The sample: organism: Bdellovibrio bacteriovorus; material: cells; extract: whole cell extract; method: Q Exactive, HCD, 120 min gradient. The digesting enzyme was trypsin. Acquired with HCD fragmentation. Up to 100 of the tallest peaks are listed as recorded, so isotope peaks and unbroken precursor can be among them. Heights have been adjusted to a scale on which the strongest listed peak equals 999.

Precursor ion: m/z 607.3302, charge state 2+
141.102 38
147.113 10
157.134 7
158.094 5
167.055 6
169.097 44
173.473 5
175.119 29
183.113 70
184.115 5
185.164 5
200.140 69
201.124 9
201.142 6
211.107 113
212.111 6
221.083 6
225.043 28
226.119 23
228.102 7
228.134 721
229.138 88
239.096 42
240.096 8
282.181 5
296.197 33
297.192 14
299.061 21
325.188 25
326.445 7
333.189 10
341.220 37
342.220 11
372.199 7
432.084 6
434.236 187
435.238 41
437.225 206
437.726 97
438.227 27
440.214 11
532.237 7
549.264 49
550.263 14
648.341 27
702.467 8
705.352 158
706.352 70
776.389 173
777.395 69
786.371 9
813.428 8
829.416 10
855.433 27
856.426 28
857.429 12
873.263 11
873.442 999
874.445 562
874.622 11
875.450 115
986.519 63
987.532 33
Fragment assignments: 873.442 y9, 228.134 b2, 874.445 y9 iso1, 437.225 y9 2+, 434.236 y4, 776.389 y8, 705.352 y7, 875.450 y9 iso2, 211.107 b2-NH3, 437.726 y9 2+ iso1, 229.138 b2 iso1, 706.352 y7 iso1, 777.395 y8 iso1, 200.140 a2, 986.519 y10, 549.264 y5, 169.097 int PA, 435.238 y4 iso1, 141.102 int PA-CO, 341.220 b3, 175.119 y1, 855.433 y9-H2O, 438.227 y9 2+ iso2, 325.188 int NIP, 226.119 int PAG, 550.263 y5 iso1, 342.220 b3 iso1, 440.214 int PAGVD, 333.189 y3, 532.237 y5-NH3, 201.142 a2 iso1, 212.111 b2-NH3 iso1, 282.181 int IPA, 158.094 y1-NH3
Leading candidate: LNIPAGVDTGTR - secure, 99%
PTMs: none
Calculated monoisotopic mass: 1212.6463 Da
Precursor mass error: -0.3 ppm
Share of listed intensity explained: 90%
Bonds covered: 8 of 11
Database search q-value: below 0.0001
From protein: Chaperone protein DnaJ (dnaJ, Q6MNG0)
Protein positions: 222-233
Taxon: Bdellovibrio bacteriovorus
Order not shown by the fragments: L1-N2, G6-V7, G10-T11